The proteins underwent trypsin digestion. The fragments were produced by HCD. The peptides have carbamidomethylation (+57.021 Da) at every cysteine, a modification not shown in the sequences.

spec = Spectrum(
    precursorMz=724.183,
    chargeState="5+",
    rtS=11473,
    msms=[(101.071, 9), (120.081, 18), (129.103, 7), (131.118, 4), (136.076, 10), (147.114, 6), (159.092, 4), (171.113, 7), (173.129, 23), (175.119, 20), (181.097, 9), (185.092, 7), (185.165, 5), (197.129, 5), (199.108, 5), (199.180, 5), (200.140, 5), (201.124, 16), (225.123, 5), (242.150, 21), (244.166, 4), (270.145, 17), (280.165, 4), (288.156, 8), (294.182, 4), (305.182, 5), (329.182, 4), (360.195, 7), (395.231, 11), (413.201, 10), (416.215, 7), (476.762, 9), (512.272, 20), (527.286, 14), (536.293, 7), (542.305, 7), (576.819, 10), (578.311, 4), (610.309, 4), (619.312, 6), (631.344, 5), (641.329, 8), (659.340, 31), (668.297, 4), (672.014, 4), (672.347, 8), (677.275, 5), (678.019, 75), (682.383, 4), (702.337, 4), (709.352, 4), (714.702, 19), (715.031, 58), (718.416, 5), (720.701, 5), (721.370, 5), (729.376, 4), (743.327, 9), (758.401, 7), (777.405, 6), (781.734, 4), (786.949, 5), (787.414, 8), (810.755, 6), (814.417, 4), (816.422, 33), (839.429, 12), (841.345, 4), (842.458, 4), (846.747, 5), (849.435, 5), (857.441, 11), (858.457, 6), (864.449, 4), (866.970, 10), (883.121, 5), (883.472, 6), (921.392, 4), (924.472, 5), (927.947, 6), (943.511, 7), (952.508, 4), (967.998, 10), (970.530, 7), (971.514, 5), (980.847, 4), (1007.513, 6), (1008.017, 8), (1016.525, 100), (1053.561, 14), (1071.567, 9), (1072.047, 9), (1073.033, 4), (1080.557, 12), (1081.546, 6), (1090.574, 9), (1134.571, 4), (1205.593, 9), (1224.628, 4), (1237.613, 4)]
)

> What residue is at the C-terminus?
Residue: arginine (R).

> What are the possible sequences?
PSLDVFPTLTVSSIQPSDCHTTVRPAKPPVVDR (99%)

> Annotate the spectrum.
- 175.119: y(1)+
- 682.383: y(6)+
- 718.416: y(13)++
- 786.949: y(14)++
- 866.970: y(15)++
- 578.311: y(15)+++
- 924.472: y(16)++
- 967.998: y(17)++
- 1016.525: y(18)++
- 678.019: y(18)+++
- 1080.557: y(19)++
- 720.701: y(19)+++
- 758.401: y(20)+++
- 787.414: y(21)+++
- 816.422: y(22)+++
- 849.435: y(23)+++
- 883.121: y(24)+++
- 185.092: b(2)+
- 413.201: b(4)+
- 512.272: b(5)+
- 659.340: b(6)+
- 857.441: b(8)+
- 970.530: b(9)+
- 1071.567: b(10)+
- 858.457: y(15)-NH3++
- 1007.513: y(18)-H2O++
- 1008.017: y(18)-NH3++
- 1072.047: y(19)-NH3++
- 280.165: b(3)-H2O+
- 641.329: b(6)-H2O+
- 839.429: b(8)-H2O+
- 952.508: b(9)-H2O+
- 1053.561: b(10)-H2O+
- 631.344: a(6)+
- 171.113: internal-PT-CO
- 173.129: internal-SL-CO
- 181.097: internal-PT-H2O
- 197.129: internal-PV
- 199.108: internal-PT
- 200.140: internal-AK
- 201.124: internal-SL
- 242.150: internal-IQ
- 270.145: internal-TVS-H2O
- 288.156: internal-TVS
- 294.182: internal-PPV
- 329.182: internal-SIQ
- 416.215: internal-SSIQ
- 101.071: Q immonium
- 120.081: F immonium

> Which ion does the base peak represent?
The peak at m/z 1016.525 comes from y(18)++, that is, the last 18 residues (PSDCHTTVRPAKPPVVDR), charge 2+.

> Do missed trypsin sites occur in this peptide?
There are none.

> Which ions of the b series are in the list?
b2, b4, b5, b6, b8, b9 and b10.